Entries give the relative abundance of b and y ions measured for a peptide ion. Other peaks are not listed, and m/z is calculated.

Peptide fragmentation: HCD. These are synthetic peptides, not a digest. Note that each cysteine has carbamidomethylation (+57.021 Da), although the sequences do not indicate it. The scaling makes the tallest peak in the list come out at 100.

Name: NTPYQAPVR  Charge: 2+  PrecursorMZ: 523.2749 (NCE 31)
931.500/1% (y8);
871.431/1% (b8);
830.452/100% (y7);
733.399/29% (y6);
675.310/1% (b6);
604.273/1% (b5);
570.336/38% (y5);
466.253/4% (y8++);
442.277/26% (y4);
415.730/50% (y7++);
371.240/14% (y3);
367.203/2% (y6++);
285.672/1% (y5++);
274.187/1% (y2);
216.098/26% (b2);
175.119/9% (y1)

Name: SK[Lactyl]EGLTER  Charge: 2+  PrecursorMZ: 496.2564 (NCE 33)
904.473/2% (y7);
704.357/100% (y6);
575.315/55% (y5);
518.293/4% (y4);
474.219/1% (b4);
452.740/5% (y7++);
417.198/13% (b3);
405.209/8% (y3);
304.162/3% (y2);
288.161/37% (y5++);
288.155/37% (b2);
175.119/15% (y1)

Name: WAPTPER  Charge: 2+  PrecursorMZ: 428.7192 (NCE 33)
670.352/21% (y6);
599.315/100% (y5);
502.262/18% (y4);
401.214/56% (y3);
304.162/9% (y2);
300.161/13% (y5++);
258.124/8% (b2);
175.119/44% (y1)

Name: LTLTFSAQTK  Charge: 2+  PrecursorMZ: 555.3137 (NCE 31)
996.536/23% (y9);
895.488/32% (y8);
782.404/73% (y7);
681.357/66% (y6);
534.288/28% (y5);
448.248/12% (y8++);
447.256/23% (y4);
376.219/22% (y3);
341.182/2% (y6++);
328.223/3% (b3);
248.160/16% (y2);
215.139/100% (b2);
147.113/26% (y1)

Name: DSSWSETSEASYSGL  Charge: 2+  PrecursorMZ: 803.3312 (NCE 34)
793.300/12% (b7);
526.251/10% (y5);
439.219/19% (y4);
290.098/15% (b3);
276.155/92% (y3);
203.066/17% (b2);
189.123/100% (y2);
132.102/77% (y1)